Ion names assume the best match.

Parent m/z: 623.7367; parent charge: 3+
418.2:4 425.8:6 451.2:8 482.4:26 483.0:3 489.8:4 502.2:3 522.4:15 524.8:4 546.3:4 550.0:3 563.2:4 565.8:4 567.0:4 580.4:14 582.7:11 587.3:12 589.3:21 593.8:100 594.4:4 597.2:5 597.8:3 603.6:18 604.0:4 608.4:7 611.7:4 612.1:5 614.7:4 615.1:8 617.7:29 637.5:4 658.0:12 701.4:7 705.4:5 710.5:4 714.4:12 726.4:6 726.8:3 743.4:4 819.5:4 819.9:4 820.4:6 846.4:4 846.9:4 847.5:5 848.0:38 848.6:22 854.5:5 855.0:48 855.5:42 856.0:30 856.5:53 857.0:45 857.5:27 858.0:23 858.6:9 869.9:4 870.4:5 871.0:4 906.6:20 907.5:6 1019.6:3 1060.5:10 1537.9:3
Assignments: 597.2 is y5, 710.5 is y6 +L, 906.6 is y8 +PV, 1019.6 is y9 +L, 726.4 is y10++ +K(+304.21), 418.2 is b1 +(+304.21)-L, 425.8 is b2++ +K(+304.21), 482.4 is b3++ +L, 580.4 is b5++ +PV, 705.4 is b7++ +LH, 848.0 is b10++ +GID, 617.7 is prec-H2O+++, 907.5 is y8 M+1
Top candidate: (+304.21)-LK(+304.21)LPVLHGIDR
Conf.: near certain
Modified residues: a TMTpro tag on the N-terminus and a TMTpro tag on K2
Theoretical neutral mass: 1868.1857 Da
Error: +1.4 ppm
Explained intensity: 20%
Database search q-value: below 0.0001
Source protein: N-acylneuraminate cytidylyltransferase (KY5_4997, A0A291QF02)
Observed mass: 1868.188 Da
Residues whose order the peaks leave open: P4-V5, G8-D10

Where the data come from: The material is from Streptomyces formicae. Sample details: material: whole-cell biomass; medium: SFM agar; time: 5 days growth. The proteins underwent trypsin digestion. Spectra were acquired by CID fragmentation; the instrument was Orbitrap Eclipse. Expect fragment mass errors of up to 0.5 m/z.